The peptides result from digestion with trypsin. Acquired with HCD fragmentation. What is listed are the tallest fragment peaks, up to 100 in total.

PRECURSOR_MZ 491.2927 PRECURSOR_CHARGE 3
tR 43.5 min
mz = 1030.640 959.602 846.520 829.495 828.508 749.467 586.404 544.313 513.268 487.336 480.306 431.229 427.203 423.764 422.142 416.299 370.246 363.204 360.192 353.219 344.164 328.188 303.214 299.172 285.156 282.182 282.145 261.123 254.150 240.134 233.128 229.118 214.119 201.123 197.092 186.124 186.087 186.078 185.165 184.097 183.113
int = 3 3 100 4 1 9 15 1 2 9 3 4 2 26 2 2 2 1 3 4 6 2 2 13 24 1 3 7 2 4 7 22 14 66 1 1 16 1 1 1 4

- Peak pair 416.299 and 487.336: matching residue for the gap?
  The observed gap, 71.037, agrees with the residue mass of alanine (A), 71.037.

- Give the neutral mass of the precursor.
  1470.856 Da, the result of (m/z minus 1.00728) times 3.

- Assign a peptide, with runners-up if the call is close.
  DLVNAIPYVAIKR
Confidence: confident, 99%

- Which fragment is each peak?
  303.21 y2; 416.30 y3; 487.34 y4; 586.40 y5; 749.47 y6; 846.52 y7; 423.76 y7 2+; 959.60 y8; 480.31 y8 2+; 1030.64 y9; 229.12 b2; 328.19 b3; 513.27 b5; 829.50 y7-NH3; 201.12 a2; 186.09 int(NA); 186.12 int(VN-CO); 214.12 int(VN); 233.13 int(PY-CO); 261.12 int(PY); 282.18 int(AIP); 285.16 int(VNA); 299.17 int(NAI); 360.19 int(PYV); 431.23 int(PYVA); 544.31 int(PYVAI)

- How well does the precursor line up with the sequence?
  Computed m/z 491.2926, giving +0.3 ppm error.

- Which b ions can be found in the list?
  b2, b3 and b5.

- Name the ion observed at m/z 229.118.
  Peak at m/z 229.118, assigned b2: the first 2 residues (DL), charge 1+.